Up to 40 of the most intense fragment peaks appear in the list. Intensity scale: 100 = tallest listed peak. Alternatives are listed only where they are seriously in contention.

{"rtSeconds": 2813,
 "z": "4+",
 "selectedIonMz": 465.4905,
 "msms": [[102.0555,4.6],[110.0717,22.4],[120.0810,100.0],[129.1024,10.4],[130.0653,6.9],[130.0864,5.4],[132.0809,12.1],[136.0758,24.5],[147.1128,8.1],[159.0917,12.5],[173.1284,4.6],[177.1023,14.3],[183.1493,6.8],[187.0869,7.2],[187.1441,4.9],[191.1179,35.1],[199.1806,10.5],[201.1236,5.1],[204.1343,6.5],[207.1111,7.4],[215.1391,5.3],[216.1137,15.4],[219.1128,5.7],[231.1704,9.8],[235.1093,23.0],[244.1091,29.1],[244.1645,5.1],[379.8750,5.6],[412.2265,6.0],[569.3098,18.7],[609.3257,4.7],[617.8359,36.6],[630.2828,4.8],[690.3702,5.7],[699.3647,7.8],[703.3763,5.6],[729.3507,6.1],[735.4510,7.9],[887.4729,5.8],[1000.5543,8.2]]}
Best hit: AFGWYPHLGRLDNQGK, 0.99
Modified residues: none; Elemental formula: C86H123N25O22; Calculated mass: 1857.9275 Da; Error: +2.9 ppm; Matched intensity: 70%; Cleavages seen: 8 of 15; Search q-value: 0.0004; Measured neutral mass: 1857.933 Da
Peak annotations: 110.0717 [immonium H], 120.0810 [immonium F], 129.1024 [y1-H2O], 130.0864 [y1-NH3], 136.0758 [immonium Y], 147.1128 [y1], 159.0917 [immonium W], 191.1179 [a2], 204.1343 [y2], 216.1137 [internal GW-CO], 219.1128 [b2], 244.1091 [internal GW], 379.8750 [y10+++], 412.2265 [y11+++], 569.3098 [y10++], 609.3257 [y11-NH3++], 617.8359 [y11++], 699.3647 [y12++], 887.4729 [y8], 1000.5543 [y9]

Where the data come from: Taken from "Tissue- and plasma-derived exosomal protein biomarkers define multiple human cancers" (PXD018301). Species in the dataset: Homo sapiens and Mus musculus. Experimental condition: strain: 4T1 (breast cancer cell line); material: exosomes from cell culture supernatant; extract: sequential ultracentrifugation, tryptic digest. The proteins had been digested by trypsin. Fragmentation was done with HCD.